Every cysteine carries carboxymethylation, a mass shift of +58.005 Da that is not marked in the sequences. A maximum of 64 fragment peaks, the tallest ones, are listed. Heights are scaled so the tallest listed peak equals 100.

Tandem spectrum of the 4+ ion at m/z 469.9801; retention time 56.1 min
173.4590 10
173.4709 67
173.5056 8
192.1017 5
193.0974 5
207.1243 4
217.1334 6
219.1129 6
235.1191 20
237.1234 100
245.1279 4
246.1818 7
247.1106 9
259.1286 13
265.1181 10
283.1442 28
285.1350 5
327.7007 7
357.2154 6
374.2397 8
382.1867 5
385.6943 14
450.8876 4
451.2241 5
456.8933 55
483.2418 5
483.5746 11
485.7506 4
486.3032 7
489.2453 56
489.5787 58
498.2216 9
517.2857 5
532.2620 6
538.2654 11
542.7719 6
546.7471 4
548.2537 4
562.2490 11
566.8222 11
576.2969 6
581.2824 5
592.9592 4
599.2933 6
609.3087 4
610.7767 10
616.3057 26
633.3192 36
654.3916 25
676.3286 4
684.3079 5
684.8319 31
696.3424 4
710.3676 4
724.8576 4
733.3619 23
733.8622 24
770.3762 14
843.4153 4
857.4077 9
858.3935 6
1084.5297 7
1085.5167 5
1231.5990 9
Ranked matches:
- TYFPHFNLSHGSDQVK 99%
Elemental formula: C86H121N23O25
Theoretical neutral mass: 1875.8904 Da
Backbone bonds with an ion: 12 of 15
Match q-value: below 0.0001
Measured neutral mass: 1875.891 Da
Residues the ladder does not order: T1-Y2, S12-D13, V15-K16
Annotated peaks:
173.4590 10 n/a
173.4709 67 n/a
173.5056 8 n/a
192.1017 5 n/a
193.0974 5 n/a
207.1243 4 int. PH-CO
217.1334 6 int. FP-CO
219.1129 6 n/a
235.1191 20 int. PH
237.1234 100 a2
245.1279 4 int. FP
246.1818 7 y2
247.1106 9 b2-H2O
259.1286 13 n/a
265.1181 10 b2
283.1442 28 n/a
285.1350 5 int. HF
327.7007 7 n/a
357.2154 6 y3-NH3
374.2397 8 y3
382.1867 5 int. FPH
385.6943 14 y7++
450.8876 4 n/a
451.2241 5 n/a
456.8933 55 y12+++
483.2418 5 n/a
483.5746 11 n/a
485.7506 4 y9++
486.3032 7 n/a
489.2453 56 y13+++
489.5787 58 y13+++ isotope
498.2216 9 n/a
517.2857 5 n/a
532.2620 6 n/a
538.2654 11 y14+++
542.7719 6 y10++
546.7471 4 n/a
548.2537 4 n/a
562.2490 11 n/a
566.8222 11 n/a
576.2969 6 y5
581.2824 5 n/a
592.9592 4 n/a
599.2933 6 n/a
609.3087 4 n/a
610.7767 10 n/a
616.3057 26 y11++
633.3192 36 y6
654.3916 25 n/a
676.3286 4 y12-NH3++
684.3079 5 n/a
684.8319 31 y12++
696.3424 4 int. PHFNLS
710.3676 4 n/a
724.8576 4 n/a
733.3619 23 y13++
733.8622 24 y13++ isotope
770.3762 14 y7
843.4153 4 n/a
857.4077 9 y8
858.3935 6 n/a
1084.5297 7 y10
1085.5167 5 n/a
1231.5990 9 y11

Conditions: Sample origin: Sus scrofa. Sample conditions: material: vocal fold; treatment: native (not decellularized). For digestion, trypsin was used. Instrument | Orbitrap Fusion.